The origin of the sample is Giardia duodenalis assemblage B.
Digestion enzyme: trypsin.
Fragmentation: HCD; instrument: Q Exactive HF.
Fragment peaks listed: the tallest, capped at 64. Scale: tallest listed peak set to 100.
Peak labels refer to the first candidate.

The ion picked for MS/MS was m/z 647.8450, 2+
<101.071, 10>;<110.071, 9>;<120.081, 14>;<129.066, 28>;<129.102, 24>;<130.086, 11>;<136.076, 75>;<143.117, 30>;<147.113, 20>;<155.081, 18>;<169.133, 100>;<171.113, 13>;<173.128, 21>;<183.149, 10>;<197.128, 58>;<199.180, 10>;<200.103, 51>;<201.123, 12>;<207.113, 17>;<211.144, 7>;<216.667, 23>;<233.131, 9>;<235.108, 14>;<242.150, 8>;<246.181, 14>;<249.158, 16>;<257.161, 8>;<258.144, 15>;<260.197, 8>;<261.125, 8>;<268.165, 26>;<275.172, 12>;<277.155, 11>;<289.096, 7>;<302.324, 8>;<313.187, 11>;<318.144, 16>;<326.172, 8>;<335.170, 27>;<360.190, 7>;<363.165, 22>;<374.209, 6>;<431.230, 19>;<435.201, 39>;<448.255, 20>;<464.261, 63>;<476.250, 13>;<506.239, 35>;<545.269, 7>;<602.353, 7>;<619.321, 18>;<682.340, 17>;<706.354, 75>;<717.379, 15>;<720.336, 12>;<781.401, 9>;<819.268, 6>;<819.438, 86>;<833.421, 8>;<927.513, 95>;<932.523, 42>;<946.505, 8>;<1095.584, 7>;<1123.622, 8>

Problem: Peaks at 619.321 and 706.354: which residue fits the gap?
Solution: The spacing of 87.033 matches serine (S), whose residue mass is 87.032.

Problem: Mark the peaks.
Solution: y1 (147.113), y2 (275.172), y3 (435.201), y4 (506.239), y5 (619.321), y6 (706.354), y7 (819.438), y8 (932.523), y9 (1095.584), b2 (129.066), b3 (200.103), b4 (363.165), b5 (476.250), y1-H2O (129.102), y1-NH3 (130.086), y2-H2O (257.161), y2-NH3 (258.144), a2 (101.071), a4 (335.170), a5 (448.255), immonium Y (136.076)

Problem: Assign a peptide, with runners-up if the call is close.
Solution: {"GAAYLLSLAC[Carbamidomethyl]QK": "confident, 99%"}
Probable co-eluting peptide: AVPVPLDIQDVK (2+), giving b2 (171.113), y2 (246.181), b3 (268.165), y5 (602.353), y6 (717.379), y8 (927.513)